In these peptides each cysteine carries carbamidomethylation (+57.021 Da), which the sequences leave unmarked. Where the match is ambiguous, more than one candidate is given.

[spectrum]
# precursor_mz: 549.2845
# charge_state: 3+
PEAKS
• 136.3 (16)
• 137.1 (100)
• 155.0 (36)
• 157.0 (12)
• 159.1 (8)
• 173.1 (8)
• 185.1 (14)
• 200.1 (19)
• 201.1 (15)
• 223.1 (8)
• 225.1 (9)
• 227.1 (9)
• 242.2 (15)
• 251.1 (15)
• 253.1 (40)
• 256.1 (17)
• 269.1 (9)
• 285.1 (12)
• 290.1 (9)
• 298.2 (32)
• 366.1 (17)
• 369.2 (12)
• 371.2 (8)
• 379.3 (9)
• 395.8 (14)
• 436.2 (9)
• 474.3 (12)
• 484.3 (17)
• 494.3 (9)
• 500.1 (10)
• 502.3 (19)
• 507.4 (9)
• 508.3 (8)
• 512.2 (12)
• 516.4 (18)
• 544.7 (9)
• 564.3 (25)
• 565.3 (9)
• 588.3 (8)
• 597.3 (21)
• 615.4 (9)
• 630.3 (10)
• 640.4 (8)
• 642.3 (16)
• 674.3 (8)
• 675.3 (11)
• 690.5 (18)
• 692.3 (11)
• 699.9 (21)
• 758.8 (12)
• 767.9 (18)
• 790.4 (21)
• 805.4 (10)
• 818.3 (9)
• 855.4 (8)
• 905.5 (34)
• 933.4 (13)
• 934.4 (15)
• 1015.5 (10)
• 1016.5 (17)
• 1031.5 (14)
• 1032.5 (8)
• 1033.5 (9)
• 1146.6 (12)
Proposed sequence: AGAISASGPELQGAGHSK(+8.01)
Chance of being right: 99%
Competing matches: none
PTMs: a heavy SILAC label on K18 | Elemental formula: C62[13C]6H112N20[15N]2O25 | Precursor error: +0.3 ppm | Intensity explained: 37% | Stretches of unproven order: A1-A3, I4-A6, G13-A14
Fragment assignments:
155.0,y1
242.2,y2
379.3,y3
436.2,y4
564.3,y6
692.3,y7
805.4,y8
934.4,y9
1031.5,y10
516.4,y10 2+
544.7,y11 2+
588.3,y12 2+
200.1,b3
615.4,b8
137.1,y1-H2O
225.1,y2-NH3
674.3,y7-H2O
675.3,y7-NH3
507.4,y5 or y10-H2O 2+
565.3,y6 isotope
1032.5,y10 isotope

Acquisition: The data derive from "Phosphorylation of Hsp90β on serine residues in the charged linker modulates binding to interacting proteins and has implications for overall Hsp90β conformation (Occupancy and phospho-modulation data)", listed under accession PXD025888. The sample material stems from Homo sapiens. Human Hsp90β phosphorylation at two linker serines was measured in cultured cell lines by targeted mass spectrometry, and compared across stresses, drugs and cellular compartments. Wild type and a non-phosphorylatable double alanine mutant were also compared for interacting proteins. The instrument used was Orbitrap Fusion. Fragment m/z values are accurate only to about 0.5.